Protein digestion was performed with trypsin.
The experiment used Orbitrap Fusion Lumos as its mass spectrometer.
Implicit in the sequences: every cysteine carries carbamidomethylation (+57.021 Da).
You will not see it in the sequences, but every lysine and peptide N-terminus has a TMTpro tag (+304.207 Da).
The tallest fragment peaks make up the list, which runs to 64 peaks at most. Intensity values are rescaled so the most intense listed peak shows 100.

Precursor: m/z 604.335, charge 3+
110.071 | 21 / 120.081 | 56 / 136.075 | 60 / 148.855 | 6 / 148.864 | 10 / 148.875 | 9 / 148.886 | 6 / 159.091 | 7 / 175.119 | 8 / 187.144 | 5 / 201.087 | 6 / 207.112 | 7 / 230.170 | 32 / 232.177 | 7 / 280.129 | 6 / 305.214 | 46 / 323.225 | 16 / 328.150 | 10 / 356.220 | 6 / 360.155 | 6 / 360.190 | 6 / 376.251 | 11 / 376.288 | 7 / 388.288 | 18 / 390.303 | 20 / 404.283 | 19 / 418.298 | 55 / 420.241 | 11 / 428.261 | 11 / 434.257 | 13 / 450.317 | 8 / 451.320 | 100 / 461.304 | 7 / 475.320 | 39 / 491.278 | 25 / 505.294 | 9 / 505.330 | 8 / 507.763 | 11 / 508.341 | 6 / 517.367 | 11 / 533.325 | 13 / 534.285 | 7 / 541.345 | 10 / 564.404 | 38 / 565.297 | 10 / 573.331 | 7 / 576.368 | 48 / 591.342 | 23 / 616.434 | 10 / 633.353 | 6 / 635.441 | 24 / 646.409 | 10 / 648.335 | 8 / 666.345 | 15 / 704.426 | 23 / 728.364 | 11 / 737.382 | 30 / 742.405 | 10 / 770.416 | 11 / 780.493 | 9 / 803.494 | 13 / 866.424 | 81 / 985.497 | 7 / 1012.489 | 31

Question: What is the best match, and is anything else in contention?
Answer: EMTAEFYALK
P(correct): 0.99
Alternatives: none in contention

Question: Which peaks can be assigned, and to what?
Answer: 120.08 immonium F, 136.08 immonium Y, 305.21 whole tag, 434.26 b1, 451.32 y1, 564.40 y2, 565.30 b2, 573.33 y7++, 635.44 y3, 648.34 b3-H2O, 666.35 b3, 737.38 b4, 780.49 y4-H2O, 866.42 b5

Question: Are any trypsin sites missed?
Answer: Zero missed sites.

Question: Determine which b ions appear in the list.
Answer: b1, b2, b3, b4 and b5.

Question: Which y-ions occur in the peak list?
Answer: y1, y2, y3 and y7.